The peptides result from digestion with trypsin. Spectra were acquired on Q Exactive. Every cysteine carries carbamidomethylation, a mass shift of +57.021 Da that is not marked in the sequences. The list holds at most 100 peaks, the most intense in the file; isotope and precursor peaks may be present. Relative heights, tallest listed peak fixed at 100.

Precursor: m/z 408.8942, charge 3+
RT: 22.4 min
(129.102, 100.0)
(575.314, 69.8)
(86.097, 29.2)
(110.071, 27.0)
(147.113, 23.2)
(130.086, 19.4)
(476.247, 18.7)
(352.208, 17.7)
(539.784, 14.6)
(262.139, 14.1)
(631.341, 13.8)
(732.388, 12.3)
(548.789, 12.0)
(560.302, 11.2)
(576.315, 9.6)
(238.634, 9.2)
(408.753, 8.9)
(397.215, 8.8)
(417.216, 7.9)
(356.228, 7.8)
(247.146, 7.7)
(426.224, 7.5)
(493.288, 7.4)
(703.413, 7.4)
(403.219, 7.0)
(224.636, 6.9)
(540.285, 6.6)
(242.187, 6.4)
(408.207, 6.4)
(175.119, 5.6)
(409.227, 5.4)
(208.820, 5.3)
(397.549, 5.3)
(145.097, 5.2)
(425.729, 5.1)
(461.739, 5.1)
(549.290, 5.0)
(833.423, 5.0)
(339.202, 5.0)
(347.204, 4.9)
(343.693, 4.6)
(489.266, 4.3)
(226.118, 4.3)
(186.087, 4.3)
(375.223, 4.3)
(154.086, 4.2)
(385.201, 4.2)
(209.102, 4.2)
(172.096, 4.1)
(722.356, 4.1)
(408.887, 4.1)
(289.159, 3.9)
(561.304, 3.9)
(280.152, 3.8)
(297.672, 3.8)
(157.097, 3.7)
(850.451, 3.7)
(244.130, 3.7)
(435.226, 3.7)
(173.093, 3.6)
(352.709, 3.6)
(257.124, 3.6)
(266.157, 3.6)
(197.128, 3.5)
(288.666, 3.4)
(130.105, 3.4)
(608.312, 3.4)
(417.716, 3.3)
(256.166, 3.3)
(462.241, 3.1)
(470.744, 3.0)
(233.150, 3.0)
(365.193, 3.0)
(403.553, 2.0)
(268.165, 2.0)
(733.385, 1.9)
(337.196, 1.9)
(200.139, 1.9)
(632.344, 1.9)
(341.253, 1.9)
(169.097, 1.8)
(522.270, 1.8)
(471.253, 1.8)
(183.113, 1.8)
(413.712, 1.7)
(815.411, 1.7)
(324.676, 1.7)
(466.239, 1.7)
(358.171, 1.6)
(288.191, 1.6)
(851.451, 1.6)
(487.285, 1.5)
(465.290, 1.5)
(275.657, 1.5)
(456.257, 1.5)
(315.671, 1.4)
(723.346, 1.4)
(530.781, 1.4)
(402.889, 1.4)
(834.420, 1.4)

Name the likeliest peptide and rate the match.
KGVAHTAANIDK (99%)

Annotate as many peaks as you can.
86.097: imm. L/I
110.071: imm. H
129.102: y1-H2O
130.086: y1-NH3
130.105: y1-H2O isotope
145.097: internal TA-CO
147.113: y1
157.097: internal GV
169.097: b2-NH3
173.093: internal TA
186.087: internal AN
209.102: internal AH
238.634: b5-NH3 2+
244.130: y2-H2O
247.146: b5 2+
257.124: internal AAN
262.139: y2
268.165: b3-NH3
288.666: b6-H2O 2+
289.159: b6-NH3 2+
297.672: b6 2+
324.676: b7-NH3 2+
339.202: b4-NH3
356.228: b4
358.171: internal TAAN
365.193: internal GVAH
375.223: y3
402.889: precursor-H2O 3+
403.219: precursor-NH3 3+
403.553: precursor-NH3 3+ isotope
417.216: b9-NH3 2+
417.716: b9-NH3 2+ isotope
425.729: b9 2+
426.224: y8-H2O 2+
435.226: y8 2+
461.739: y9-H2O 2+
462.241: y9-H2O 2+ isotope
465.290: a5
470.744: y9 2+
471.253: y4-H2O
489.266: y4
493.288: b5
530.781: b11-H2O 2+
539.784: b11 2+
540.285: b11 2+ isotope
548.789: y11 2+
549.290: y11 2+ isotope
560.302: y5
561.304: y5 isotope
631.341: y6
632.344: y6 isotope
732.388: y7
733.385: y7 isotope
833.423: b9-NH3
834.420: b9-NH3 isotope
850.451: b9
851.451: b9 isotope